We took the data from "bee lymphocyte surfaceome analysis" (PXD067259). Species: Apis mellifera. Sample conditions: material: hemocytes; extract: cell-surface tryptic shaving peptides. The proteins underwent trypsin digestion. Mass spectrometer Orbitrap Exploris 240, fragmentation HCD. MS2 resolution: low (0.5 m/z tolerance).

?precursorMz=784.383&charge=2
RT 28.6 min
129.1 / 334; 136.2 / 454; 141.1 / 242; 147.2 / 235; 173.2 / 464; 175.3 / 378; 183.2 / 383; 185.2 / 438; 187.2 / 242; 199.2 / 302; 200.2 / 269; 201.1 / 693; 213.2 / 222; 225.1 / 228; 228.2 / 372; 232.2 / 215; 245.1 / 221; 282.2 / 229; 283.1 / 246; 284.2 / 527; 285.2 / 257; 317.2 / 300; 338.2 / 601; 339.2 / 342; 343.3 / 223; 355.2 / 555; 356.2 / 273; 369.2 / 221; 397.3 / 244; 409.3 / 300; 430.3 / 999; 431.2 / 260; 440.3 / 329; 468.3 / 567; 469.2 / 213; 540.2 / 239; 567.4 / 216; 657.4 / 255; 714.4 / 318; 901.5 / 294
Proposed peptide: [Gln->pyro-Glu]-QILAEEDEVQPTGR
Estimated confidence: 0.99
Lower-ranked matches: none in contention
Calculated mass: 1566.7526 Da
Matched intensity: 28%
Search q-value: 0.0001
Protein match: long-chain-fatty-acid--CoA ligase (409515, A0A7M7GPZ1)
Species: Apis mellifera
Observed mass: 1566.751 Da
Residues the ladder does not order: Q1-I2, D7-E8, V9-Q10, P11-T12
Labelled peaks:
175.3	y1
225.1	b2
232.2	y2
338.2	b3
409.3	b4
430.3	y4
431.2	y4 M+1
540.2	y5-H2O
657.4	y6
901.5	y8